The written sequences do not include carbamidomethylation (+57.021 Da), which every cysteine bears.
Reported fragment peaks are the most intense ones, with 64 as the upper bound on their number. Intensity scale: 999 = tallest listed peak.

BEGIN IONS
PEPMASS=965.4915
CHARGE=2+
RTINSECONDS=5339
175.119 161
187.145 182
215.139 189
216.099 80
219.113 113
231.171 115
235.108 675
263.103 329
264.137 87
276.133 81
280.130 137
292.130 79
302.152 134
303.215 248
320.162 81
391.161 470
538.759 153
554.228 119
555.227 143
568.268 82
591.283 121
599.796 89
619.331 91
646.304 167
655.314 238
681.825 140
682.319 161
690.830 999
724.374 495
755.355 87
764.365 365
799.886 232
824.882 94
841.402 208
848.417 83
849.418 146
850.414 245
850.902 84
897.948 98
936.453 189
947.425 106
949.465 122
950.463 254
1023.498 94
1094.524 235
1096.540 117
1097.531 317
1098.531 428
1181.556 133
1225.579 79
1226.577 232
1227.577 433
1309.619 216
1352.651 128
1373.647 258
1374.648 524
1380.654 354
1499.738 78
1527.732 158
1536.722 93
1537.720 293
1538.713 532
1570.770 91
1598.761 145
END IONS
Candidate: RPPTSGQPDSASQAFATLV - secure, 99%
PTMs: none
Chemical formula: C83H132N24O29
Precursor neutral mass: 1928.968 Da
Stretches of unproven order: R1-Q7, P8-D9, L18-V19
Peak labels: y2 at 231.171, b7 at 724.374, b9 at 936.453, b10 at 1023.498, b11 at 1094.524, b12 at 1181.556, b12++ at 591.283, b13 at 1309.619, b13++ at 655.314, b14 at 1380.654, b14++ at 690.830, b15 at 1527.732, b15++ at 764.365, b16 at 1598.761, b16++ at 799.886, b17++ at 850.414, y14-NH3 at 1374.648, b11-H2O++ at 538.759, b13-H2O++ at 646.304, b14-H2O++ at 681.825, b14-NH3++ at 682.319, b15-H2O++ at 755.355, b17-H2O++ at 841.402, b18-H2O++ at 897.948, a14 at 1352.651, a15 at 1499.738, a16 at 1570.770, internal TL-CO at 187.145, internal TL at 215.139, internal SQ at 216.099, internal AF at 219.113, internal FAT-H2O at 302.152, internal FAT at 320.162

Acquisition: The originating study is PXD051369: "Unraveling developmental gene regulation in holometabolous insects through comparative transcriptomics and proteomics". Taxon: Bombyx mori. Conditions of this sample: material: whole animal; time: pupa, day 3 post-pupation; stage: pupa. Digestion was done with trypsin. Measured on Orbitrap Exploris 480 (HCD).